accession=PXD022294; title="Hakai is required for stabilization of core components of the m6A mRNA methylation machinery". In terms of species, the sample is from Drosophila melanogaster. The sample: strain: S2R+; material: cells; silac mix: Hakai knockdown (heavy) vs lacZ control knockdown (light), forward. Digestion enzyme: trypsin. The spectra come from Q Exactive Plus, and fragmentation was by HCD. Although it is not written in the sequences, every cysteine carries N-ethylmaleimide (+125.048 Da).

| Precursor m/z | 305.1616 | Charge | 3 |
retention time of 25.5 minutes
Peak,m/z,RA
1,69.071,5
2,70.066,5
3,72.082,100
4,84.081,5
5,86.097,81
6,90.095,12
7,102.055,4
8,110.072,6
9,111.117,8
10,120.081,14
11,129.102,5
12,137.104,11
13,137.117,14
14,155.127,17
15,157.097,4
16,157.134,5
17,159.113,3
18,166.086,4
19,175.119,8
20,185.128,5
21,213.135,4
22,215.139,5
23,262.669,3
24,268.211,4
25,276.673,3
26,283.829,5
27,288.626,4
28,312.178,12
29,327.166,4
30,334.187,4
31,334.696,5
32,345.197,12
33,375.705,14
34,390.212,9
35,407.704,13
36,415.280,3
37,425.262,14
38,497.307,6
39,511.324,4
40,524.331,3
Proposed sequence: VM(+15.99)DHFIK(+8.01)
Estimated confidence: 0.90
Mods: oxidation on M2 and a heavy SILAC label on K7 | Formula: C35[13C]6H64N8[15N]2O11S | Calculated monoisotopic mass: 912.4619 Da | Precursor mass error: +1.2 ppm | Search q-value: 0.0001 | Protein match: Endoplasmic reticulum chaperone BiP (Hsc70-3, P29844) | Measured neutral mass: 912.463 Da | Order not fixed by the main ion series: none
Matched peaks: 72.082 (Imm-V), 86.097 (Imm-L/I), 110.072 (Imm-H), 120.081 (Imm-F), 137.117 (y1-18), 155.127 (y1), 268.211 (y2), 276.673 (y4^2), 283.829 (prec-64^3), 334.187 (y5^2), 375.705 (y6-64^2), 407.704 (y6^2), 415.280 (y3)